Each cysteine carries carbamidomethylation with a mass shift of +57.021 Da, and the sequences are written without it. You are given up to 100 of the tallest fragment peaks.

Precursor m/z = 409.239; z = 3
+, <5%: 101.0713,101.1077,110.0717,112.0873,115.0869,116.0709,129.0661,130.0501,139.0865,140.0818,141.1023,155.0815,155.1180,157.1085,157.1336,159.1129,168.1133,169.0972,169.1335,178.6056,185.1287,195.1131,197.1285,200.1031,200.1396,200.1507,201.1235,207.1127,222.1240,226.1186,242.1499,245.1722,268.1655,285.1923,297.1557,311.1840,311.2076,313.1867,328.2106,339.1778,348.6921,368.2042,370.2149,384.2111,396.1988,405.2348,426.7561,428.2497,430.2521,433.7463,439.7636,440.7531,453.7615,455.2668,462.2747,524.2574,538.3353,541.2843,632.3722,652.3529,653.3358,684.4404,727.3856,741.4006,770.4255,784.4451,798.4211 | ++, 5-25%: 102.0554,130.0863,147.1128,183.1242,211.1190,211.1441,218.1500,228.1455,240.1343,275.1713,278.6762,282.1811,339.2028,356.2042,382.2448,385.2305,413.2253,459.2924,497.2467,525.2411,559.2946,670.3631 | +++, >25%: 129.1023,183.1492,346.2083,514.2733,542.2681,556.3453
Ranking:
1) RAQGEKPLAGAK - high
PTMs: none | Theoretical neutral mass: 1224.6939 Da | Matched intensity: 79% | Bonds covered: 10 of 11 | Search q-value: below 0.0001 | Neutral mass: 1224.695 Da
Ion assignments: 101.0713 -> imm. Q, 101.1077 -> imm. K, 102.0554 -> imm. E, 112.0873 -> imm. R-NH3, 129.0661 -> int. AG, 129.1023 -> y1-H2O, 130.0863 -> y1-NH3, 147.1128 -> y1, 157.1336 -> int. LA-CO, 178.6056 -> b3^2, 183.1492 -> int. PL-CO, 185.1287 -> int. LA, 200.1031 -> int. AQ, 200.1396 -> y2-H2O, 200.1507 -> a2, 201.1235 -> y2-NH3, 211.1190 -> b2-NH3, 211.1441 -> int. PL, 218.1500 -> y2, 228.1455 -> b2, 242.1499 -> int. LAG, 275.1713 -> y3, 278.6762 -> y6^2, 282.1811 -> int. PLA, 313.1867 -> int. LAGA, 328.2106 -> a3, 339.1778 -> b3-NH3, 339.2028 -> int. PLAG, 346.2083 -> y4, 356.2042 -> b3, 384.2111 -> b7^2, 385.2305 -> a4, 396.1988 -> b4-NH3, 413.2253 -> b4, 440.7531 -> b8^2, 459.2924 -> y5, 514.2733 -> a5, 524.2574 -> b5-H2O, 525.2411 -> b5-NH3, 542.2681 -> b5, 556.3453 -> y6, 652.3529 -> b6-H2O, 653.3358 -> b6-NH3, 670.3631 -> b6, 684.4404 -> y7

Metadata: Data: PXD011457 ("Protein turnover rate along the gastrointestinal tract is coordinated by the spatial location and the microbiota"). The sample comes from Mus musculus. The sample: fraction: SAX fraction pH 11. enzyme=trypsin. Tandem mass spectra were obtained by HCD.